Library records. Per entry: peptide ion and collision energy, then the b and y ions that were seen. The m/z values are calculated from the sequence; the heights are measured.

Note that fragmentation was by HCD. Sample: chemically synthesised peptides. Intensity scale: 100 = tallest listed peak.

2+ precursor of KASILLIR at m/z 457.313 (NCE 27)
(785.524, 100)[y7] (714.487, 99)[y6] (514.371, 27)[y4] (627.455, 14)[y5] (200.139, 13)[b2]
(401.287, 11)[y3] (175.119, 10)[y1] (288.203, 4)[y2] (400.255, 3)[b4] (626.424, 3)[b6]
(287.171, 3)[b3] (513.340, 2)[b5] (739.508, 2)[b7] (257.689, 1)[y4(2+)]

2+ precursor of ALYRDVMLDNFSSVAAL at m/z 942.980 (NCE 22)
(669.829, 100)[b11(2+)] (962.513, 71)[b8] (849.429, 52)[b7] (841.914, 48)[b15(2+)] (1077.540, 42)[b9]
(1338.651, 42)[b11] (1191.583, 37)[b10] (718.388, 36)[b6] (713.345, 35)[b12(2+)] (596.295, 33)[b10(2+)]
(1611.784, 31)[b14] (1512.715, 23)[b13] (877.433, 22)[b16(2+)] (1425.683, 21)[b12] (756.861, 21)[b13(2+)]
(274.176, 20)[y3] (806.395, 20)[b14(2+)] (203.139, 19)[y2] (132.102, 10)[y1] (373.245, 8)[y4]
(1682.821, 8)[b15] (547.309, 7)[y6] (619.320, 6)[b5] (504.293, 5)[b4] (460.277, 5)[y5]
(1167.571, 3)[y11] (1381.667, 3)[y13] (539.273, 3)[b9(2+)] (185.128, 2)[b2] (694.377, 2)[y7]
(923.447, 2)[y9] (808.420, 1)[y8]

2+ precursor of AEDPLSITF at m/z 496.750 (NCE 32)
(166.086, 100)[y1] (267.134, 35)[y2] (316.114, 9)[b3] (613.283, 8)[b6] (201.087, 7)[b2]
(726.367, 6)[b7]

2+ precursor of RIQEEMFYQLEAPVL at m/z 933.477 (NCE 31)
(328.223, 100)[y3] (934.445, 35)[b7] (1538.731, 33)[b12] (1467.694, 33)[b11] (1468.703, 31)[y12]
(1225.567, 26)[b9] (399.260, 22)[y4] (1097.508, 17)[b8] (787.377, 15)[b6] (231.170, 12)[y2]
(549.258, 10)[b8(2+)] (656.336, 9)[b5] (669.829, 9)[b10(2+)] (613.287, 9)[b9(2+)] (1338.651, 8)[b10]
(1339.660, 6)[y11] (467.726, 6)[b7(2+)] (527.294, 4)[b4] (398.251, 3)[b3] (734.350, 2)[b11(2+)]
(528.303, 2)[y5] (270.192, 1)[b2] (641.387, 1)[y6] (132.102, 1)[y1]

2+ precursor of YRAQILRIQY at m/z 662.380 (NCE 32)
(580.849, 100)[y9(2+)] (1004.589, 20)[y8] (571.843, 14)[b9(2+)] (451.272, 10)[b7(2+)] (632.352, 7)[b5]
(320.172, 7)[b2] (692.409, 6)[y5] (933.552, 6)[y7] (805.493, 5)[y6] (745.436, 5)[b6]
(579.325, 4)[y4] (507.814, 4)[b8(2+)] (310.140, 3)[y2] (519.267, 3)[b4] (391.209, 3)[b3]
(182.081, 2)[y1] (423.224, 1)[y3] (373.221, 1)[b6(2+)] (1014.621, 1)[b8]

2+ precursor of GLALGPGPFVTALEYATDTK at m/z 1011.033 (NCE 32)
(242.150, 100)[b3] (1112.547, 84)[y10] (805.409, 53)[y15(2+)] (248.160, 43)[y2] (1011.499, 41)[y9]
(171.113, 40)[b2] (1609.811, 36)[y15] (833.920, 35)[y16(2+)] (1211.615, 29)[y11] (940.462, 29)[y8]
(698.336, 29)[y6] (1455.737, 25)[y13] (827.378, 25)[y7] (1666.832, 25)[y16] (464.235, 24)[y4]
(535.272, 24)[y5] (1512.758, 23)[y14] (728.372, 17)[y13(2+)] (363.187, 16)[y3] (147.113, 16)[y1]
(355.234, 13)[b4] (1358.684, 7)[y12] (566.330, 7)[b7] (1081.604, 7)[b12] (890.462, 6)[y17(2+)]
(412.255, 5)[b5] (509.308, 4)[b6]

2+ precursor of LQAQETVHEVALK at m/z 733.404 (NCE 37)
(242.150, 100)[b2] (147.113, 46)[y1] (696.404, 43)[y6] (1224.658, 30)[y11] (313.187, 23)[b3]
(1025.563, 20)[y9] (260.197, 20)[y2] (430.302, 19)[y4] (331.234, 19)[y3] (559.345, 19)[y5]
(896.520, 17)[y8] (1206.611, 9)[b11] (1135.574, 9)[b10] (1153.621, 8)[y10] (1036.506, 8)[b9]
(568.291, 6)[b10(2+)] (518.757, 4)[b9(2+)] (671.336, 2)[b6] (612.833, 2)[y11(2+)] (770.404, 1)[b7]

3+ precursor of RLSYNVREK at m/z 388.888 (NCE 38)
(357.224, 100)[b3] (270.192, 38)[b2] (531.325, 30)[y4] (645.368, 28)[y5] (520.288, 27)[b4]
(432.257, 21)[y3] (634.331, 17)[b5] (147.113, 7)[y1] (733.399, 6)[b6] (808.431, 5)[y6]
(445.254, 4)[b7(2+)] (276.155, 3)[y2] (266.166, 3)[y4(2+)] (895.463, 2)[y7]

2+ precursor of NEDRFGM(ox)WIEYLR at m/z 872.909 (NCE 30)
(175.119, 100)[y1] (751.366, 99)[y11(2+)] (693.853, 85)[y10(2+)] (451.266, 84)[y3] (1294.552, 27)[b10]
(515.221, 27)[b4] (879.472, 27)[y6] (580.309, 23)[y4] (1083.529, 19)[y8] (1570.699, 10)[b12]
(244.093, 9)[b2] (526.716, 8)[b8(2+)] (288.203, 8)[y2] (693.393, 7)[y5]

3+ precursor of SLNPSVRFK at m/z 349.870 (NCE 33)
(636.383, 100)[y5] (733.436, 50)[y6] (367.221, 47)[y6(2+)] (549.351, 27)[y4] (147.113, 17)[y1]
(201.123, 13)[b2] (450.282, 10)[y3] (294.181, 6)[y2] (318.695, 4)[y5(2+)] (315.166, 2)[b3]

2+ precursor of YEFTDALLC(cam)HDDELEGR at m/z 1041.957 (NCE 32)
(1243.537, 100)[y10] (1130.453, 95)[y9] (293.113, 78)[b2] (970.422, 69)[y8] (232.140, 49)[y2]
(603.310, 44)[y5] (718.337, 40)[y6] (1356.621, 34)[y11] (714.333, 32)[y12(2+)] (895.904, 29)[y15(2+)]
(833.364, 28)[y7] (822.370, 23)[y14(2+)]

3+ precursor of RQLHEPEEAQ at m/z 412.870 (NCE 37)
(664.353, 100)[b5] (535.310, 78)[b4] (381.206, 73)[b6(2+)] (332.680, 63)[b5(2+)] (147.076, 51)[y1]
(268.159, 44)[b4(2+)] (398.251, 34)[b3] (445.728, 27)[b7(2+)] (285.167, 11)[b2] (890.448, 6)[b7]
(510.249, 6)[b8(2+)] (218.114, 6)[y2] (1019.490, 1)[b8] (761.405, 1)[b6]